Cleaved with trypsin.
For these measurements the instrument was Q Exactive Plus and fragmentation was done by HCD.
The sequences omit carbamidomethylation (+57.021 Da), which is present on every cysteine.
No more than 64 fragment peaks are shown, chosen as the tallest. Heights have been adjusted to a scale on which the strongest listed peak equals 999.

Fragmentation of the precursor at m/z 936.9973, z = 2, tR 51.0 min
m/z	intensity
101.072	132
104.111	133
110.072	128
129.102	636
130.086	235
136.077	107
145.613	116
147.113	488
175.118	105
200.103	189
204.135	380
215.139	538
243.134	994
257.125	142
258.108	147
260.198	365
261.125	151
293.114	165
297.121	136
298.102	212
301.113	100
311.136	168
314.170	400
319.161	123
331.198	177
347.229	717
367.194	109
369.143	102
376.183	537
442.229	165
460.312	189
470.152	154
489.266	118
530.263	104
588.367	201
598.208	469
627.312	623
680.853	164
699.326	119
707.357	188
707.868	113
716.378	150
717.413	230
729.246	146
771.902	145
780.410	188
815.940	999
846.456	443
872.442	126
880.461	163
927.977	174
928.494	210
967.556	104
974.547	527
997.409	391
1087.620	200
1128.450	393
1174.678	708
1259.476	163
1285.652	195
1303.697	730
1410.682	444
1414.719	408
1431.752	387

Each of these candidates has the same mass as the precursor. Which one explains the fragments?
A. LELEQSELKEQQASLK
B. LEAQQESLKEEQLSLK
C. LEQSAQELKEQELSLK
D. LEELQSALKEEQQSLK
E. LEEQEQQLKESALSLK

Best fit: B

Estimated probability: 0.99
Fragment annotation:
* 101.072 = imm. Q
* 129.102 = y1-H2O
* 130.086 = y1-NH3
* 147.113 = y1
* 200.103 = internal-AQ
* 215.139 = a2
* 243.134 = b2
* 257.125 = internal-QQ
* 258.108 = internal-QE
* 260.198 = y2
* 314.170 = b3
* 347.229 = y3
* 442.229 = b4
* 460.312 = y4
* 588.367 = y5
* 699.326 = b6
* 707.357 = b12²⁺
* 707.868 = y12-NH3²⁺
* 716.378 = y12²⁺
* 717.413 = y6
* 771.902 = y13-NH3²⁺
* 780.410 = y13²⁺
* 815.940 = y14²⁺
* 846.456 = y7
* 880.461 = y15²⁺
* 927.977 = precursor-H2O²⁺
* 928.494 = precursor-NH3²⁺
* 974.547 = y8
* 1087.620 = y9
* 1174.678 = y10
* 1285.652 = b11
* 1303.697 = y11
* 1414.719 = y12-NH3
* 1431.752 = y12